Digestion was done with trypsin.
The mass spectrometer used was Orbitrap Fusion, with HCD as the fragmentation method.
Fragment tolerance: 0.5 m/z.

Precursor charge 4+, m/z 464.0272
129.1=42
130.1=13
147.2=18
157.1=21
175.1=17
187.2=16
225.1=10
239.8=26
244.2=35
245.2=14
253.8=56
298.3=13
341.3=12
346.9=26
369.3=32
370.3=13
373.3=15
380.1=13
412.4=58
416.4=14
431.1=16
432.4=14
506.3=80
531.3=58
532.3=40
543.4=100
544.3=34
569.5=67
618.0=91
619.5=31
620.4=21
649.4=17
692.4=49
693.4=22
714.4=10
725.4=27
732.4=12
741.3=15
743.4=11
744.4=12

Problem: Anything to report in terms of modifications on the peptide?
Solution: None to report.

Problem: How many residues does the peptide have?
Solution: The peptide has 16 residues.

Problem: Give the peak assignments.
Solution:
175.1	y1
543.4	y5
569.5	y10++
380.1	y10+++
618.0	y11++
412.4	y11+++
743.4	y13++
369.3	b3
506.3	b4
253.8	b4++
619.5	b5
531.3	b14+++
157.1	y1-H2O
129.1	a1
341.3	a3
544.3	y5 isotope

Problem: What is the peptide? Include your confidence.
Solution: RVIHLPPLIRDPPSSR
Estimated confidence: 0.99

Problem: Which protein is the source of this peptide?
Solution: Immunoglobulin-like domain-containing receptor 1 (Ildr1, Q8CBR1), residues 328 to 343.

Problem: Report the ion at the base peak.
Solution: What appears at m/z 543.4 is y5, namely the last 5 residues (PPSSR), charge 1+.

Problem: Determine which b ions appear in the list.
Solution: b3, b4, b5 and b14.